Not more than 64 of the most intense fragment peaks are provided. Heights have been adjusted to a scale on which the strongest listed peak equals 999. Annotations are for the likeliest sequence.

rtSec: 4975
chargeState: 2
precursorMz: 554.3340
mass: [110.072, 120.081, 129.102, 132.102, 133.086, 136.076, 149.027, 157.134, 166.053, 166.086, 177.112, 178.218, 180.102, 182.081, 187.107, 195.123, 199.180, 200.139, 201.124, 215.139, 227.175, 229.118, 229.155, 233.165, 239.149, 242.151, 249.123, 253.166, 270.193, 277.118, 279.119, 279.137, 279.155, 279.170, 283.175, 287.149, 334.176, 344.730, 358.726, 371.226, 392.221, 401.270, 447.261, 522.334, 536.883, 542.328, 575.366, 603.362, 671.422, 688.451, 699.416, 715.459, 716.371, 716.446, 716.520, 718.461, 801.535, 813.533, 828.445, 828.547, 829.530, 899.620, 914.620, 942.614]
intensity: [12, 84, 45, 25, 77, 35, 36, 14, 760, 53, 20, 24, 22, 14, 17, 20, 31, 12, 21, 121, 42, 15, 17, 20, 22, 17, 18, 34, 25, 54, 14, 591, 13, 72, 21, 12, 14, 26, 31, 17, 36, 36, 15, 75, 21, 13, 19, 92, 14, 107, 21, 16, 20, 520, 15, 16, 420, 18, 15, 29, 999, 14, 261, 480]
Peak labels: 136.08 -> imm. Y, 166.05 -> y1, 199.18 -> int LL-CO, 215.14 -> y2-CH4SO, 227.18 -> int LL, 253.17 -> b2-NH3, 270.19 -> b2, 279.14 -> y2, 334.18 -> int YGL, 358.73 -> b6++, 392.22 -> y3, 447.26 -> int YGLL, 522.33 -> p-CH4SO++, 575.37 -> a5, 603.36 -> b5, 688.45 -> a6, 699.42 -> b6-NH3, 716.45 -> b6, 801.54 -> a7, 829.53 -> b7, 914.62 -> a8, 942.61 -> b8
Rank 1: LRYGLLILM[Oxidation]
Reliability: 0.99
Modifications: oxidation on M9
Chemical formula: C52H90N12O12S
Monoisotopic mass: 1106.6522 Da
Bonds covered: 5 of 8
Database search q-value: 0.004
Precursor neutral mass: 1106.653 Da

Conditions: The specimen is from Homo sapiens. Sample conditions: extract: HLA-I bound peptides (immunoprecipitation). No digest: the peptides were measured without adding a protease. The instrument was Orbitrap Fusion Lumos, and the fragmentation method was HCD.